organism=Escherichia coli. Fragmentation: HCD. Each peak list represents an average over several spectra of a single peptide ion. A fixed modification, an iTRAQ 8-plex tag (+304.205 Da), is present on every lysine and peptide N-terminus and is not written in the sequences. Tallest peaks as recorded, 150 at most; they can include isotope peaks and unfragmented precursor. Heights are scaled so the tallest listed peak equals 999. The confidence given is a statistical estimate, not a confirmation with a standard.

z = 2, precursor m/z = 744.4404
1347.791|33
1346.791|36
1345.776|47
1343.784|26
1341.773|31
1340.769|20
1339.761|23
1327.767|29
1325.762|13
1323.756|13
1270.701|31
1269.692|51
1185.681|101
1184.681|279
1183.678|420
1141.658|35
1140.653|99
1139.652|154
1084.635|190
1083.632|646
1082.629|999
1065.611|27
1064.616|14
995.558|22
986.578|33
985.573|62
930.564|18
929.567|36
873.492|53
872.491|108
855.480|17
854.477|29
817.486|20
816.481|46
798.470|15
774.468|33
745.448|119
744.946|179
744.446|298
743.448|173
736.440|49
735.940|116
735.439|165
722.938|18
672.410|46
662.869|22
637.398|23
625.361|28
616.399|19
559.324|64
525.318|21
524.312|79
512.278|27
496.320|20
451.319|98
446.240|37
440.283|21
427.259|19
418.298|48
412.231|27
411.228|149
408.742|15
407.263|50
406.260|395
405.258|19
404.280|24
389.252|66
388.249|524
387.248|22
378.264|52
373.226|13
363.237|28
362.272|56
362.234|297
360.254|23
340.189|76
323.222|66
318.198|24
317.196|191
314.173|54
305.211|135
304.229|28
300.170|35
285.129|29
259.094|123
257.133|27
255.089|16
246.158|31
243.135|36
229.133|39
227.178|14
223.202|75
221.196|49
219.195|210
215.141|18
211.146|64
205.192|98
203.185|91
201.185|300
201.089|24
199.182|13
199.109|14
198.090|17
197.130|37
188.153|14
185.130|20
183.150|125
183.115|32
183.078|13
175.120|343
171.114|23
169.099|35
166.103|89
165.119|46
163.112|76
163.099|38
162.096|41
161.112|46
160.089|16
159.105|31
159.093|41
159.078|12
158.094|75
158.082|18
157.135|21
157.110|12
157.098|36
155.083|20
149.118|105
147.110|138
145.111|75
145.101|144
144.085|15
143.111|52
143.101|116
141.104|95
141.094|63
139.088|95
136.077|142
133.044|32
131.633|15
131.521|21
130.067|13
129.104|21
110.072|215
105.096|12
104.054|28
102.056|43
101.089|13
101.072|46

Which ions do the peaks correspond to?
102.056  E immonium
157.110  y1-H2O
158.094  y1-NH3
175.120  y1
229.133  y2-NH3
246.158  y2
300.170  y3-NH3
305.211  tag ion
314.173  internal-IEA
317.196  y3
318.198  y3 iso1
340.189  internal-PIE
378.264  a1
406.260  b1
407.263  b1 iso1
411.228  internal-PIEA
412.231  internal-PIEA iso1
427.259  internal-IEAI
446.240  y4
524.312  internal-PIEAI
525.318  internal-PIEAI iso1
559.324  y5
616.399  b3
637.398  internal-PIEAII
672.410  y6
735.439  parent-H2O++
735.940  parent-H2O++ iso1
736.440  parent-H2O++ iso2
744.446  parent++
744.946  parent++ iso1
745.448  parent++ iso2
798.470  b5-H2O
816.481  b5
817.486  b5 iso1
854.477  y8-H2O
855.480  y8-H2O iso1
872.491  y8
873.492  y8 iso1
929.567  b6
930.564  b6 iso1
985.573  y9
986.578  y9 iso1
1064.616  y10-H2O
1065.611  y10-NH3
1082.629  y10
1083.632  y10 iso1
1084.635  y10 iso2

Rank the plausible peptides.
TPIEAIIEAAR
P(correct): 99%